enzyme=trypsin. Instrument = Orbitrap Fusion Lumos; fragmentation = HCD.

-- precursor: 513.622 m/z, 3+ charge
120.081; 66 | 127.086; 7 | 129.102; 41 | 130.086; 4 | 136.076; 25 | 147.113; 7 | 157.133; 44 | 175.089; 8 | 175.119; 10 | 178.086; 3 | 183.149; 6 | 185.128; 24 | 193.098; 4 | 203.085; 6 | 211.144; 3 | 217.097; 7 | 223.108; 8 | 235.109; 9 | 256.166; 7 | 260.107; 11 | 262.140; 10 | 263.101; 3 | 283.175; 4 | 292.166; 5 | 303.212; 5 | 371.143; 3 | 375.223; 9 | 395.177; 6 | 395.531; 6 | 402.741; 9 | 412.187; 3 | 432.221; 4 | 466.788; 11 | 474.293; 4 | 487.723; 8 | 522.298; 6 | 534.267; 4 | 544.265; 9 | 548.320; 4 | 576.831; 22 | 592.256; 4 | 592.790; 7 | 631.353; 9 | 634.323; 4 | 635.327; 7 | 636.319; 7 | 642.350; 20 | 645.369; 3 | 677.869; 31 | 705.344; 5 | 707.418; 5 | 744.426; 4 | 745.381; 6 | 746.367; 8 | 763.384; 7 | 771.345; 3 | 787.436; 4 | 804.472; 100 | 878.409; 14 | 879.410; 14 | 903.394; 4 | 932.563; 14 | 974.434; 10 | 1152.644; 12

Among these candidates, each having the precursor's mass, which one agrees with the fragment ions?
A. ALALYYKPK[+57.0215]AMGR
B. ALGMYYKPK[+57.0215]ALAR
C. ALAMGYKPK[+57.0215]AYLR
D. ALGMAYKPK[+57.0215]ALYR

C: ALAMGYKPK[+57.0215]AYLR. The number of matched b and y ions is 5 for A, 3 for B, 14 for C and 10 for D.

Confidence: highly likely
Explained peaks: 136.076: imm. Y, 157.133: a2, 175.089: AM-CO internal, 175.119: y1, 185.128: b2, 203.085: AM internal, 235.109: AY internal, 256.166: b3, 260.107: AMG internal, 283.175: PK[+57.0215] internal, 292.166: YK internal, 402.741: y6 2+, 466.788: y7 2+, 522.298: y4, 548.320: y8 2+, 576.831: y9 2+, 642.350: y10 2+, 677.869: y11 2+, 707.418: y5, 804.472: y6, 932.563: y7, 1152.644: y9